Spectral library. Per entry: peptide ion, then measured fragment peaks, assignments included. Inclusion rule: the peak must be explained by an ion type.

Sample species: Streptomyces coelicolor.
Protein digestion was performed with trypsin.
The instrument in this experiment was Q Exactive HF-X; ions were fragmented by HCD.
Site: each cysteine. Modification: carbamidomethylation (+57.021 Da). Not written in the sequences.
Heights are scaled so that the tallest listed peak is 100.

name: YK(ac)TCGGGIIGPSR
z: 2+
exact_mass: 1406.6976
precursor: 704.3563
masses: [126.091, 136.076, 143.118, 175.119, 218.059, 244.166, 254.149, 262.086, 272.160, 306.182, 317.150, 334.175, 342.175, 359.203, 399.197, 414.178, 416.224, 432.189, 435.222, 487.248, 512.283, 528.768, 529.309, 613.820, 622.824, 642.393, 695.352, 699.416, 748.304, 756.435, 813.456, 956.464, 973.487, 1056.521, 1074.534, 1244.637]
heights: [75, 67, 3, 5, 1, 2, 2, 2, 6, 2, 6, 41, 3, 7, 5, 1, 35, 1, 15, 1, 2, 1, 17, 2, 2, 3, 3, 6, 1, 11, 32, 2, 40, 5, 100, 2]
ann: ["immonium K(ac)-NH3", "immonium Y", "immonium K(ac)", "y(1)", "internal CG", "internal K(ac)T-CO", "internal K(ac)T-H2O", "internal TC", "internal K(ac)T", "a(2)", "b(2)-NH3", "b(2)", "y(3)-NH3", "y(3)", "y(4)-NH3", "internal K(ac)TC-H2O", "y(4)", "internal K(ac)TC", "b(3)", "y(10) 2+", "y(5)-NH3", "y(11)-H2O 2+", "y(5)", "y(12)-H2O 2+", "y(12) 2+", "y(6)", "prec-H2O 2+", "y(7)", "b(7)-H2O", "y(8)", "y(9)", "y(10)-NH3", "y(10)", "y(11)-H2O", "y(11)", "y(12)"]
Est. probability: 0.99

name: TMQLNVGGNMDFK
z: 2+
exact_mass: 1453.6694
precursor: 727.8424
masses: [101.071, 104.053, 120.081, 129.102, 130.086, 147.113, 205.100, 229.094, 233.095, 294.181, 361.154, 409.209, 474.234, 540.246, 571.251, 602.793, 654.294, 711.312, 768.334, 867.401, 898.409, 964.424, 981.445, 1094.526, 1205.563, 1222.579]
heights: [79, 12, 32, 46, 20, 36, 67, 7, 33, 42, 45, 13, 6, 10, 7, 11, 9, 18, 100, 35, 7, 10, 50, 31, 10, 7]
ann: ["immonium Q", "immonium M", "immonium F", "y(1)-H2O", "y(1)-NH3", "y(1)", "a(2)", "internal GGN", "b(2)", "y(2)", "b(3)", "y(3)", "b(4)", "y(4)", "b(5)-NH3", "y(11)-H2O 2+", "y(5)", "y(6)", "y(7)", "y(8)", "b(9)-NH3", "y(9)-NH3", "y(9)", "y(10)", "y(11)-NH3", "y(11)"]
Est. probability: 0.99